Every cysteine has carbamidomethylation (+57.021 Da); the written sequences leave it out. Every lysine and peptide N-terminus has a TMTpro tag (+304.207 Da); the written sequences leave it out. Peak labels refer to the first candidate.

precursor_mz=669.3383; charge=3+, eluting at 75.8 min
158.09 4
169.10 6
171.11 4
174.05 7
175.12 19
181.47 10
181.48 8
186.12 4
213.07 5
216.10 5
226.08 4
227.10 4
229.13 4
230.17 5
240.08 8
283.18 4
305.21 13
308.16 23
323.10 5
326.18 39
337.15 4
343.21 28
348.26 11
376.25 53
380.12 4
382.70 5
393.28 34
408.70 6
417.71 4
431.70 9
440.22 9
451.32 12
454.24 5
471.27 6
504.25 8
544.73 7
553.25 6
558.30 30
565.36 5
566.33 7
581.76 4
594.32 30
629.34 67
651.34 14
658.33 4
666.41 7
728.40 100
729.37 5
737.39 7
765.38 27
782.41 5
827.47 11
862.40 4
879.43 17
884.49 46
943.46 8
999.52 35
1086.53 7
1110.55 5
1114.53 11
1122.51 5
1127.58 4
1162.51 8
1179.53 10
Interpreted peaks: 175.12 (y1+ +R) | 343.21 (y3+ +PA) | 471.27 (y4+ +Q) | 558.30 (y5+ +S) | 629.34 (y6+ +A) | 728.40 (y7+ +V) | 827.47 (y8+ +V) | 884.49 (y9+ +G) | 999.52 (y10+ +D) | 1127.58 (y11+ +Q) | 376.25 (b1+ +A) | 594.32 (b2+ +W[Dioxidation]) | 651.34 (b3+ +G) | 765.38 (b4+ +N) | 879.43 (b5+ +N) | 1122.51 (b7+ +QD) | 1179.53 (b8+ +G) | 158.09 (y1-NH3+) | 229.13 (y2-NH3+) | 326.18 (y3-NH3+) | 454.24 (y4-NH3+) | 1110.55 (y11-NH3+) | 862.40 (b5-NH3+) | 1162.51 (b8-NH3+) | 348.26 (a1+) | 566.33 (a2+) | 737.39 (a4+) | 169.10 (internal PA) | 171.11 (internal VA) | 216.10 (internal SQ) | 305.21 (cleaved tag)
Candidates, best first:
1) AW[Dioxidation]GNNQDGVVASQPAR (0.90)
PTMs: dioxidation on W2 | Calculated monoisotopic mass: 2004.9938 Da | Error: -0.4 ppm | Matched intensity: 71% | Cleavages seen: 14 of 15 | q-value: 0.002 | Source protein: Synaptosomal-associated protein 25 (SNAP25, P60880) | Location: 104-119 | Protein's organism: Homo sapiens | Measured neutral mass: 2004.993 Da

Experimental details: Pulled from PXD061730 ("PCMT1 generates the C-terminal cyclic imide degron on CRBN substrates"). Species in the dataset: Homo sapiens and Mus musculus. The sample: run type: fraction series; material: hippocampus; tmt channels: wild type and Crbn knockout mice (4 each); fraction: 4. For digestion, trypsin was used. Peptides were fragmented with HCD and the spectra were recorded on Orbitrap Eclipse.